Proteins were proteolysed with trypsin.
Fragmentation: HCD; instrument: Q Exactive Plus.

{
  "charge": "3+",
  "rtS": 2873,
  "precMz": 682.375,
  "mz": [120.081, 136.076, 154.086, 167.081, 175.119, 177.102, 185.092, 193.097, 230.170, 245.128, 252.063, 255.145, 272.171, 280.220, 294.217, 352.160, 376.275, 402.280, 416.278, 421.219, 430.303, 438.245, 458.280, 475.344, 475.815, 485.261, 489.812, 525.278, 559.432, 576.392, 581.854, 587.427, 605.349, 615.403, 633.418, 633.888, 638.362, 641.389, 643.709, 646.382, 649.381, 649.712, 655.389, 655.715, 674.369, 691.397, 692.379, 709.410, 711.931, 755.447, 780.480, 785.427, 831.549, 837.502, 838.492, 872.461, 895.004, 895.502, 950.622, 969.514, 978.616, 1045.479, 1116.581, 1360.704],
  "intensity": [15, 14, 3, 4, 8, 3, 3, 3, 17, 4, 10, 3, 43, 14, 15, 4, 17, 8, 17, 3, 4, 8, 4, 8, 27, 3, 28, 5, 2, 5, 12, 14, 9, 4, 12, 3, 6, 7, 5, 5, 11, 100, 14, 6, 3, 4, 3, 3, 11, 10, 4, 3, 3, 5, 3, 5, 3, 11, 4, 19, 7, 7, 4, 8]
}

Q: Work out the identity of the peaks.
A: 120.081 (Imm-F), 167.081 (int(PS-H2O)), 175.119 (y1), 185.092 (int(PS)), 230.170 (whole tag), 245.128 (int(PF)), 255.145 (y2-NH3), 272.171 (y2), 294.217 (b1^2), 416.278 (b3^2), 438.245 (y4-H3PO4), 485.261 (y9-H3PO4^2), 489.812 (b4^2), 525.278 (y5-H3PO4), 559.432 (a1), 581.854 (b6^2), 587.427 (b1), 638.362 (y6-H3PO4), 646.382 (b7-H2O^2), 649.712 (prec-H3PO4^3), 655.389 (b7^2), 711.931 (b8^2), 755.447 (b9^2), 785.427 (y7-H3PO4), 831.549 (b3), 872.461 (y8-H3PO4), 950.622 (a4), 969.514 (y9-H3PO4), 978.616 (b4), 1116.581 (y10-H3PO4), 1360.704 (y12-H3PO4)

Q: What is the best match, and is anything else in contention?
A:
* [TMT6plex]-K[TMT6plex]PFFPSFLSPS[Phospho]PR | very strong, 98%

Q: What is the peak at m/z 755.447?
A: m/z 755.447: b9^2, the first 9 residues (KPFFPSFLS), charge 2+.

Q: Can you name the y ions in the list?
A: y1 and y2.